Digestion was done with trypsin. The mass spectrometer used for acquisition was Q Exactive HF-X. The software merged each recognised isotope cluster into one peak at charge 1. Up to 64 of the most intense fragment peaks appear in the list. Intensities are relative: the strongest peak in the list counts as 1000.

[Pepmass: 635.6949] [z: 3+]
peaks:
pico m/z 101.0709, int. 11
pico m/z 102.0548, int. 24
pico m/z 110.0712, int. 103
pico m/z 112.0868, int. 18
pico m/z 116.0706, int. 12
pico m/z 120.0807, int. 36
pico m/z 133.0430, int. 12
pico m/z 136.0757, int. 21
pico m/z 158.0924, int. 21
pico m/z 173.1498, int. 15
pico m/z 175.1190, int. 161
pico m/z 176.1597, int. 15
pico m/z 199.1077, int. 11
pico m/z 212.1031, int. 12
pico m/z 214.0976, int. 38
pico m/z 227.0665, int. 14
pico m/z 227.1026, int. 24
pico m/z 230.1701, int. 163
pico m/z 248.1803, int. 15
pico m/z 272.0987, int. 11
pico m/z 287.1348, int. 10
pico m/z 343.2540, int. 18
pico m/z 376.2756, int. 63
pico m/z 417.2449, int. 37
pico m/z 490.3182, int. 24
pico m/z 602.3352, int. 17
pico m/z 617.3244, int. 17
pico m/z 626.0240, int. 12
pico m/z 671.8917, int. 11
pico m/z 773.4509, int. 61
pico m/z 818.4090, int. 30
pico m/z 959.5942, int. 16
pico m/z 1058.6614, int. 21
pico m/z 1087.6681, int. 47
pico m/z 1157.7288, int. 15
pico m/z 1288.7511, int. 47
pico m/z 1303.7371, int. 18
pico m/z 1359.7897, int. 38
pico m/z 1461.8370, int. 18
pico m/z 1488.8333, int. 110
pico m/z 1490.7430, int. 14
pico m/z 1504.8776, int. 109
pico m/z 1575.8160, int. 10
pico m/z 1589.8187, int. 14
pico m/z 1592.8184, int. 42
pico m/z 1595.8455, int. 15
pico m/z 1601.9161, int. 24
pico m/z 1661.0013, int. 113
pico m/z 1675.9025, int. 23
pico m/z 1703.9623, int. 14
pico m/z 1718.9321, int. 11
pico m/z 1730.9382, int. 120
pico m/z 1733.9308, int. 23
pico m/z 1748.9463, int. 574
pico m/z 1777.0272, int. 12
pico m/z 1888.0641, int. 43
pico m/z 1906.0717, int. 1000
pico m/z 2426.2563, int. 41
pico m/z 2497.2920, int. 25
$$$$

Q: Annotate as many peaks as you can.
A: 230.1701 is tag ion, 175.1190 is y1, 1661.0013 is y10, 1488.8333 is b9, 1288.7511 is b7, 1087.6681 is y7, 1359.7897 is b8, 417.2449 is y3, 818.4090 is b5, 102.0548 is a1, 1601.9161 is b10, 158.0924 is y1-17, 1303.7371 is y9, 112.0868 is imm(R-17), 602.3352 is b3, 617.3244 is y5, 227.0665 is b2-18, 287.1348 is y2-17

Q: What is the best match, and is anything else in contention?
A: [Acetyl]-SDK[TMT6plex]SELK[TMT6plex]AELER, 0.99

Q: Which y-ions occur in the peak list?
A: y1, y3, y5, y7, y9 and y10.